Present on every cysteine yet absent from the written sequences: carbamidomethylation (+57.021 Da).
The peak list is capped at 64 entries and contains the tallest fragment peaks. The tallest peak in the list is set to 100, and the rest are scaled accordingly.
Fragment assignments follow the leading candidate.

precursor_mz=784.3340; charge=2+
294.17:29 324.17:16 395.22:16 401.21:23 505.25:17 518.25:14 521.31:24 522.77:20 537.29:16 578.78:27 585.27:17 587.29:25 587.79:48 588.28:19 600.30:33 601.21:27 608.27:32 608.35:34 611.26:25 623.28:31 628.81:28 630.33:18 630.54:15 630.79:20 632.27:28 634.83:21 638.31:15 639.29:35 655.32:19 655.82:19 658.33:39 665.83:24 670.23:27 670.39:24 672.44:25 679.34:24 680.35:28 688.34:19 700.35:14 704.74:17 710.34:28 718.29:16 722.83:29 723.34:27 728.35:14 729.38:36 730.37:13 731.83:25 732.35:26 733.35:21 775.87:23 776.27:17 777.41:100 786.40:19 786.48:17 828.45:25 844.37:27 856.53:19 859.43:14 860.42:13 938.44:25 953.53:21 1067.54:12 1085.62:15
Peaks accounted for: 294.17 y3; 395.22 y4; 639.29 y6; 710.34 y7; 938.44 y9; 1067.54 y10; 630.33 b5; 729.38 b6; 730.37 b6 iso1
ID: QDKEEVEADETTSS
Confidence in the match: very high, 99%
Modifications: none
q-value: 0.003
From protein: Uncharacterized protein YDR461C-A (YDR461C-A, Q2V2P7)
Taxon: Saccharomyces cerevisiae
Neutral mass: 1566.653 Da
Cleavage: one end was not made by the enzyme
Residues whose order the peaks leave open: Q1-E4, D9-E10, T12-S14

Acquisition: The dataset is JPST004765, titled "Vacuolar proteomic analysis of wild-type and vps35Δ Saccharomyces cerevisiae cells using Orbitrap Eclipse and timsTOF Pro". Origin (species): Saccharomyces cerevisiae. Proteolysis was carried out with trypsin. Fragments were measured at unit resolution, so match them within 0.5 m/z.